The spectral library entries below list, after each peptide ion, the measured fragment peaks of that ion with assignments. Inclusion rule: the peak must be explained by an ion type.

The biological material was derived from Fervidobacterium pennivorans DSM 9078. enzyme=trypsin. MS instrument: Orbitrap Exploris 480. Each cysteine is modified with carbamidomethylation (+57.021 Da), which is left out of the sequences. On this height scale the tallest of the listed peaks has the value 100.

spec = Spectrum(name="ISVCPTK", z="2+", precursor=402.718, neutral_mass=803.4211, mzs=np.array([129.1022, 130.0861, 133.0431, 147.1130, 173.1279, 201.1233, 248.1615, 345.2132, 347.1397, 488.2214, 505.2410, 604.3130, 691.3450]), intensities=np.array([99, 13, 15, 20, 39, 29, 9, 79, 11, 7, 32, 22, 100]), ion=["y1-H2O", "y1-NH3", "C(cam) immonium", "y1", "a2", "b2", "y2", "y3", "SVC internal", "y4-NH3", "y4", "y5", "y6"])
Confidence: 99%